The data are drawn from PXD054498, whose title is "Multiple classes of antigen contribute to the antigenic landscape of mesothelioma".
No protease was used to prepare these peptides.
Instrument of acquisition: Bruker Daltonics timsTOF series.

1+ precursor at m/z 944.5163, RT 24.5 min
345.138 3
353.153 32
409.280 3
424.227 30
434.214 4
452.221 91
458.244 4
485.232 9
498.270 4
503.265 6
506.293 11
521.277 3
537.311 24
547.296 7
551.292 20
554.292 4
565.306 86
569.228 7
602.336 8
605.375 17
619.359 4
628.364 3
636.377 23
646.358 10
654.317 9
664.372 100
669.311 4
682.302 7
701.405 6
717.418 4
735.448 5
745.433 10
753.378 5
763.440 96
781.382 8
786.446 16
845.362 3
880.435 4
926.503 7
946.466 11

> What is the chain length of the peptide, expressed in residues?
9 amino acid residues.

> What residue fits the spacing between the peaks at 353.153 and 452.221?
Between the peaks lies a gap of 99.068, matching valine (V), for which the residue mass is 99.068.

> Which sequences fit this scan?
1. GTHGVIVVY (99%)

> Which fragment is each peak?
786.446 -> y7, 353.153 -> b4, 452.221 -> b5, 565.306 -> b6, 664.372 -> b7, 763.440 -> b8, 434.214 -> b5-H2O, 547.296 -> b6-H2O, 646.358 -> b7-H2O, 745.433 -> b8-H2O, 424.227 -> a5, 537.311 -> a6, 636.377 -> a7, 735.448 -> a8, 926.503 -> parent-H2O

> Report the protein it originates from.
Ras-related protein Rab-35 (RAB35, Q15286), residues 80 to 88.

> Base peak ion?
The m/z 664.372 peak is b7, meaning the first 7 residues (GTHGVIV), charge 1+.

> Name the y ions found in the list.
y7.

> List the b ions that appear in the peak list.
b4, b5, b6, b7 and b8.